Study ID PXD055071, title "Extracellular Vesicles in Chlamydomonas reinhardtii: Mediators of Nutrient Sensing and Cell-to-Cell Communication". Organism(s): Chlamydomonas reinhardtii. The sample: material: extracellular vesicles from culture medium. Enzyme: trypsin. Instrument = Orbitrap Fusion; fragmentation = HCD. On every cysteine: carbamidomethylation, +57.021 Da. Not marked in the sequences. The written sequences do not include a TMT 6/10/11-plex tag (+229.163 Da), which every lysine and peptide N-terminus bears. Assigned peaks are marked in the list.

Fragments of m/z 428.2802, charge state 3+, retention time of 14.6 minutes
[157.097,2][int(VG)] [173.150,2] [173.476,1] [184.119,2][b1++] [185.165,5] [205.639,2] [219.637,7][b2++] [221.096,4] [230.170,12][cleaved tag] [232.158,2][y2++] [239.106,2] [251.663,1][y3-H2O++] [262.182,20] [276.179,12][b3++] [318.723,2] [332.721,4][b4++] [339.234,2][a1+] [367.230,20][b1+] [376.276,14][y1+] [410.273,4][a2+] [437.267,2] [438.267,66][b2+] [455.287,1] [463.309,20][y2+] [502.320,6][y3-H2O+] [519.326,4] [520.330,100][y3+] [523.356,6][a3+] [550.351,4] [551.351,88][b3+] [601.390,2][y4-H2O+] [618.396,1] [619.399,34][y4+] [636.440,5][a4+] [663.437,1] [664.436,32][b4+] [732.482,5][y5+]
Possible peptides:
1) HALLVGSK	0.99
Monoisotopic mass: 1281.8175 Da
Mass error: +1.0 ppm
Bonds covered: 7 of 7
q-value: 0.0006
Protein: EGF-like domain-containing protein (CHLRE_12g489300v5, A0A2K3D287)
Taxon: Chlamydomonas reinhardtii
Residues the ladder does not order: none